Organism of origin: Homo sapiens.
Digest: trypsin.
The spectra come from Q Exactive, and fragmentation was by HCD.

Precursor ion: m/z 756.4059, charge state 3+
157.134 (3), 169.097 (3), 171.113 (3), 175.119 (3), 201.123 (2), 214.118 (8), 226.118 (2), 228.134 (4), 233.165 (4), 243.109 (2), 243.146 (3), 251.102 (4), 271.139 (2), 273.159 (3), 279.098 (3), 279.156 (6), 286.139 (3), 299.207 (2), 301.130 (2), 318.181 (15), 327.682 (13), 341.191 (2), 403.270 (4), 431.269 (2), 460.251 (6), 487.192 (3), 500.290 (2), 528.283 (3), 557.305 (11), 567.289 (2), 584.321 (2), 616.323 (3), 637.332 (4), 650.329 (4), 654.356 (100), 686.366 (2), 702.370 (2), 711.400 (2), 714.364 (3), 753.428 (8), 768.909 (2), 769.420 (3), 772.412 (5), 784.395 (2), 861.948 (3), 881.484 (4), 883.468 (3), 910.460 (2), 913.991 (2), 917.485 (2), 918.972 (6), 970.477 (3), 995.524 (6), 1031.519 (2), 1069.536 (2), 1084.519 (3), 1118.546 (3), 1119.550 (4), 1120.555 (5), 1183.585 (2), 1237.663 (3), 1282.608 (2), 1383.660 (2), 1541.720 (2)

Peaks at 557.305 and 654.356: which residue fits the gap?
gap=97.051; residue=proline (P); residue mass=97.053

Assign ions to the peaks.
* 175.119 = y1 +R
* 460.251 = y4 +PST
* 557.305 = y5 +P
* 279.156 = y5++
* 654.356 = y6 +P
* 327.682 = y6++
* 753.428 = y7 +V
* 881.484 = y8 +Q
* 995.524 = y9 +N
* 1237.663 = y11 +NK
* 711.400 = y13++ +AI
* 768.909 = y14++ +D
* 861.948 = y15++ +W
* 918.972 = y16++ +N
* 171.113 = b2 +LG
* 318.181 = b3 +F
* 431.269 = b4 +I
* 637.332 = y6-NH3
* 910.460 = y16-NH3++
* 528.283 = b5-NH3
* 714.364 = b6-NH3
* 403.270 = a4
* 228.134 = int(IN)
* 243.109 = int(NQ)
* 243.146 = int(NK)
* 286.139 = int(PST)
* 301.130 = int(NW)
* 487.192 = int(NWDA)

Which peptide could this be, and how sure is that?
{"LGFINWDAINKNQVPPPSTR": "secure, 99%"}

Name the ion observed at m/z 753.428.
The identity of the m/z 753.428 peak is y7: the last 7 residues (VPPPSTR), charge 1+.